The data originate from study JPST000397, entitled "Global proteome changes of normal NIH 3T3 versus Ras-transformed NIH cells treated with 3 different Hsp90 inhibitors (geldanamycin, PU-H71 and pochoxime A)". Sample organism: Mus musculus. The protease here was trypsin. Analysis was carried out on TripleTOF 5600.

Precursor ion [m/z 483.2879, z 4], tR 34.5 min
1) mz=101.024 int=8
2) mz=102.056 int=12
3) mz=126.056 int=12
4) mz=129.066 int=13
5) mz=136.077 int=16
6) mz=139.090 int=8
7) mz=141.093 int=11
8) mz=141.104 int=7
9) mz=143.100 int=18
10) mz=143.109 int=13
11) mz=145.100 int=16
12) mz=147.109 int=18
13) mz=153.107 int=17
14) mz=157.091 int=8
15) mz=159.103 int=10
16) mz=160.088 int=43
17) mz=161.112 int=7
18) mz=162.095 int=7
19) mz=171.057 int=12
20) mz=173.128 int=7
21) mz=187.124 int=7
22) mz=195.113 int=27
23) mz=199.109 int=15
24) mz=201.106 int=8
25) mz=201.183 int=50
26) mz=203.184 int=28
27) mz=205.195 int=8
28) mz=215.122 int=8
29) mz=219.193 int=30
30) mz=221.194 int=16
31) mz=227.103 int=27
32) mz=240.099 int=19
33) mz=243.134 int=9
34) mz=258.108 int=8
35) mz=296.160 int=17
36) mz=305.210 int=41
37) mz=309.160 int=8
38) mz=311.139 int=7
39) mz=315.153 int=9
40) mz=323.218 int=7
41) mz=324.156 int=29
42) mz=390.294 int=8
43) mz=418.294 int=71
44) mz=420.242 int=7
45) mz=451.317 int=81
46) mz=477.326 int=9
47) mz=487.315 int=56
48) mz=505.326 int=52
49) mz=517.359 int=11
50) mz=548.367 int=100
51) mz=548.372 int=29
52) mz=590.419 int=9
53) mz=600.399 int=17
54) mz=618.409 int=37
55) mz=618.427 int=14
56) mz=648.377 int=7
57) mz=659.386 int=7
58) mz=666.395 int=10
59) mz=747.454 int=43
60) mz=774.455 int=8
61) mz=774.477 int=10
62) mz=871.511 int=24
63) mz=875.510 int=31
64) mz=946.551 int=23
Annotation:
y1 451.32
b1 418.29
b2-H2O 487.32
b2 505.33
b4 747.45
whole tag 305.21
b3 618.41
b5 875.51
PPE internal 324.16
y2 548.37
y5 871.51
b6 946.55
b3-H2O 600.40
E immonium 102.06
a2 477.33
a3 590.42
a1 390.29
y4 774.46
Interpretation: (itraq8)-LSLEQALPPEPK(itraq8)
Probability: 99%
Formula: C74[13C]14H148N20[15N]2O25; Error: -8.9 ppm; Matched intensity: 44%; Cleavages seen: 10 of 11; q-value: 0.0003; Source protein: FAS-associated factor 1 (Faf1, P54731); Order not fixed by the main ion series: P9-E10